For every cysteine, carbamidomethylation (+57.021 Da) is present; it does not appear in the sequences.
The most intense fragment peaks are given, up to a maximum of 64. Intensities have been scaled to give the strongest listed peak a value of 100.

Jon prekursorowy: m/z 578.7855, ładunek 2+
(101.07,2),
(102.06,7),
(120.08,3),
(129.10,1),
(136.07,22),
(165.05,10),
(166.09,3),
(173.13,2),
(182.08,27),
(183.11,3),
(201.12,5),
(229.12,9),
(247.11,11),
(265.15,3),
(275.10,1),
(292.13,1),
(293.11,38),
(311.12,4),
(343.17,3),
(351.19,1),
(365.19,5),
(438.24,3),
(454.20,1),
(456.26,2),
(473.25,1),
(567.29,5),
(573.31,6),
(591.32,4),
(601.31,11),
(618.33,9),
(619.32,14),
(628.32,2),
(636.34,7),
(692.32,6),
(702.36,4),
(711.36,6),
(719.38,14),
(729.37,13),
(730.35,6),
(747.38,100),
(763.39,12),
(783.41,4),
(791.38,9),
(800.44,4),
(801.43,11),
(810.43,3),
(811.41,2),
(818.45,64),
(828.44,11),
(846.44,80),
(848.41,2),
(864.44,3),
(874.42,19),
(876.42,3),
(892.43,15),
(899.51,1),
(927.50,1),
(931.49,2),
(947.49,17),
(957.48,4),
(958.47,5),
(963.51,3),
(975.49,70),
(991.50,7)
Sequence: EGRLYQVEY
How sure: firm, 99%
Mods: none; Calculated monoisotopic mass: 1155.5560 Da; Precursor mass error: +0.4 ppm; Matched intensity: 74%; Measured neutral mass: 1155.556 Da; Residues the ladder does not order: E1-R3
Ion assignments: 182.08 y1, 311.12 y2, 343.17 b3, 456.26 b4, 619.32 b5, 747.38 b6, 846.44 b7, 975.49 b8, 293.11 y2-H2O, 438.24 b4-H2O, 601.31 b5-H2O, 729.37 b6-H2O, 730.35 b6-NH3, 365.19 b6-H2O²⁺, 828.44 b7-H2O, 957.48 b8-H2O, 958.47 b8-NH3, 102.06 a1, 591.32 a5, 719.38 a6, 818.45 a7, 947.49 a8, 201.12 int(VE-CO), 229.12 int(VE), 292.13 int(YQ), 101.07 imm. Q, 136.07 imm. Y

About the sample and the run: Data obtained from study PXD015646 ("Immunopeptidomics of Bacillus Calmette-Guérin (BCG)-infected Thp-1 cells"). The sample: organism: Homo sapiens infected with Mycobacterium bovis BCG; strain: THP-1; material: macrophage-like cells (PMA-differentiated); treatment: infection with BCG-GFP; extract: HLA class I-bound peptides (W6/32 immunoprecipitation); fraction: pooled odd HPLC fractions. No protease was used to prepare these peptides. Measured on Orbitrap Fusion Lumos.